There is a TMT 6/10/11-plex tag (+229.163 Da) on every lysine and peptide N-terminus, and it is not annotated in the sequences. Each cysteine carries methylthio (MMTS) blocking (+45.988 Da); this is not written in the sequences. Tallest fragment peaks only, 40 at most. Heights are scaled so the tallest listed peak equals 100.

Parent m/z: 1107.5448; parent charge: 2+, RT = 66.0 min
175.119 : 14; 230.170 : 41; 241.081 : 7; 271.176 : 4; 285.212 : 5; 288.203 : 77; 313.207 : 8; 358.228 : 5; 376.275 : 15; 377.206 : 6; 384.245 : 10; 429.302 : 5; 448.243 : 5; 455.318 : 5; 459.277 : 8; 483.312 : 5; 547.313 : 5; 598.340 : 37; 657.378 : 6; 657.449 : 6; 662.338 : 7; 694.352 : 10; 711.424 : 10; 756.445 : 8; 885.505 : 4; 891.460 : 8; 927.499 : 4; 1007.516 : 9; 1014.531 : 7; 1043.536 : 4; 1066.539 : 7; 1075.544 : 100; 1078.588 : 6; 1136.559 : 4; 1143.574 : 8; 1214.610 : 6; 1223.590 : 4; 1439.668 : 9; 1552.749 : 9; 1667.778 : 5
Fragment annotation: y1 +R at 175.119, y2 +I at 288.203, y6 at 694.352, y9 +AIE at 1007.516, y10 +E at 1136.559, y11 +S at 1223.590, y13 +SE at 1439.668, y14 +I at 1552.749, y15 +D at 1667.778, b1 +M[+15.9949] at 377.206, b2 +A at 448.243, b3 +V at 547.313, b4 +D at 662.338, y2-NH3 at 271.176, b2-CH4SO at 384.245, b3-CH4SO at 483.312, b4-CH4SO at 598.340, b5-CH4SO at 711.424, b7-CH4SO at 927.499, b8-CH4SO at 1014.531, b9-CH4SO at 1143.574, b10-CH4SO at 1214.610, precursor-CH4SO^2 at 1075.544, intact tag at 230.170
What it could be: {"M[+15.9949]AVDISESEAIESGFDIR": "very strong"}
Chemical formula: C91[13C]4H153N22[15N]O35S | Theoretical neutral mass: 2213.0725 Da | Precursor error: +1.2 ppm | Cleavages seen: 11 of 17 | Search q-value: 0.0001 | Organism: Mus musculus | Stretches of unproven order: S6-E7, A10-E12, S13-D16

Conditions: Organism(s): Mus musculus. Recorded for this sample: strain: C57BL/6J; material: quadriceps muscle; extract: TiO2 phosphopeptide enrichment (acetyl-lysine flow-through); sex: male; mixed groups: young, aged, aged + Corylin, pooled reference. Proteins were subjected to digestion with trypsin. Analysis was carried out on Orbitrap Fusion Lumos.